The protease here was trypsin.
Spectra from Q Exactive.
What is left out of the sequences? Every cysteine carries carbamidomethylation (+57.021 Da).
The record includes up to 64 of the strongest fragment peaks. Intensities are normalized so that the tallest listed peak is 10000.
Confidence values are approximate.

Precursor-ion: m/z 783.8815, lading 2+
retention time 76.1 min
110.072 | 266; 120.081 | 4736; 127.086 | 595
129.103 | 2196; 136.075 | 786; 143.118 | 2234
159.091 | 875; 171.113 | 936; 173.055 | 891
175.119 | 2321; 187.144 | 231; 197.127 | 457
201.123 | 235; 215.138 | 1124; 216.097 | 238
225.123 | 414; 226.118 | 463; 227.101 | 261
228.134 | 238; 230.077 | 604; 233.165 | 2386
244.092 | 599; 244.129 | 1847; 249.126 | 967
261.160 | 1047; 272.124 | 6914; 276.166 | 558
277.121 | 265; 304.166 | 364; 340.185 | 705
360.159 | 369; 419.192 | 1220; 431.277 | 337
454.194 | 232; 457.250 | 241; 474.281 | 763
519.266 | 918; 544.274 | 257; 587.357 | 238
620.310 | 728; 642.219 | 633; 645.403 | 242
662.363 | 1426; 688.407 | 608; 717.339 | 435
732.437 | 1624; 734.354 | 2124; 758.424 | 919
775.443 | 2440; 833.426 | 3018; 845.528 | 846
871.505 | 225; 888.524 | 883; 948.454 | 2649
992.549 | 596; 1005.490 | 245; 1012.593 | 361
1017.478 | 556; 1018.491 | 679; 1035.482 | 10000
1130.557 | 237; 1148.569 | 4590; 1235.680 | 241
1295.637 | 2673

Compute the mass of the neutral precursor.
That works out to 1565.748 Da: (m/z − 1.00728) × 2.

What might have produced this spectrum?
1) DGVFLSDVNTGWTR [almost certain]

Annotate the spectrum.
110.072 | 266 n/a; 120.081 | 4736 immonium F; 127.086 | 595 n/a
129.103 | 2196 n/a; 136.075 | 786 n/a; 143.118 | 2234 n/a
159.091 | 875 immonium W; 171.113 | 936 n/a; 173.055 | 891 b2+
175.119 | 2321 y1+; 187.144 | 231 n/a; 197.127 | 457 n/a
201.123 | 235 int(LS); 215.138 | 1124 n/a; 216.097 | 238 int(NT)
225.123 | 414 n/a; 226.118 | 463 n/a; 227.101 | 261 n/a
228.134 | 238 n/a; 230.077 | 604 n/a; 233.165 | 2386 int(FL-CO)
244.092 | 599 n/a; 244.129 | 1847 a3+; 249.126 | 967 n/a
261.160 | 1047 int(FL); 272.124 | 6914 b3+; 276.166 | 558 y2+
277.121 | 265 n/a; 304.166 | 364 int(GVF); 340.185 | 705 n/a
360.159 | 369 n/a; 419.192 | 1220 b4+; 431.277 | 337 n/a
454.194 | 232 n/a; 457.250 | 241 n/a; 474.281 | 763 n/a
519.266 | 918 y4+; 544.274 | 257 n/a; 587.357 | 238 n/a
620.310 | 728 y5+; 642.219 | 633 n/a; 645.403 | 242 n/a
662.363 | 1426 n/a; 688.407 | 608 n/a; 717.339 | 435 n/a
732.437 | 1624 n/a; 734.354 | 2124 y6+; 758.424 | 919 n/a
775.443 | 2440 n/a; 833.426 | 3018 y7+; 845.528 | 846 n/a
871.505 | 225 n/a; 888.524 | 883 n/a; 948.454 | 2649 y8+
992.549 | 596 n/a; 1005.490 | 245 n/a; 1012.593 | 361 n/a
1017.478 | 556 y9-H2O+; 1018.491 | 679 n/a; 1035.482 | 10000 y9+
1130.557 | 237 y10-H2O+; 1148.569 | 4590 y10+; 1235.680 | 241 n/a
1295.637 | 2673 y11+

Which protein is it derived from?
Reelin (DPMN_131701, A0A9D4FR46), residues 1252 to 1265 (not unique: other genes encoding it, 1).

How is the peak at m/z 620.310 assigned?
m/z 620.310 is y5+: the last 5 residues (TGWTR), charge 1+.